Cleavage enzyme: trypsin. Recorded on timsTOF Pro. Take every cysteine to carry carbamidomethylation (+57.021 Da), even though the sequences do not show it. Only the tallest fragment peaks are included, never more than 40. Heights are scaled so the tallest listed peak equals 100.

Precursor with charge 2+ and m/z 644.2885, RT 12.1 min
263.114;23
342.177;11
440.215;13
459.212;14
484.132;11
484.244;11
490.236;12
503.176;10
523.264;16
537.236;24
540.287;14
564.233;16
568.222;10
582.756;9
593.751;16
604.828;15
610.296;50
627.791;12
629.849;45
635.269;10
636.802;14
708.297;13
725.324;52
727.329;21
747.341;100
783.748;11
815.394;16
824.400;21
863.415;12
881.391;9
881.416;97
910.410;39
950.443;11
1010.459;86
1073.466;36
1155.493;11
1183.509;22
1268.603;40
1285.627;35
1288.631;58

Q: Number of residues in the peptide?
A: The peptide is 11 residues long.

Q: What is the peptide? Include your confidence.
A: NYEGVDSNYAR
Confidence in the match: 99%

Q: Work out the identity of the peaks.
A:
  523.264 y(4)
  610.296 y(5) +S
  725.324 y(6) +D
  824.400 y(7) +V
  881.416 y(8) +G
  1010.459 y(9) +E
  708.297 y(6)-NH3

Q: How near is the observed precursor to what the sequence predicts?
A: From the calculated m/z, 644.2836, an error of +7.5 ppm follows.

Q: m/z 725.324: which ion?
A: mz=725.324; ion=y(6); description=the last 6 residues (DSNYAR), charge 1+

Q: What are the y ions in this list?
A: y4, y5, y6, y7, y8 and y9.

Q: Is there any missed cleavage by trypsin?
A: None.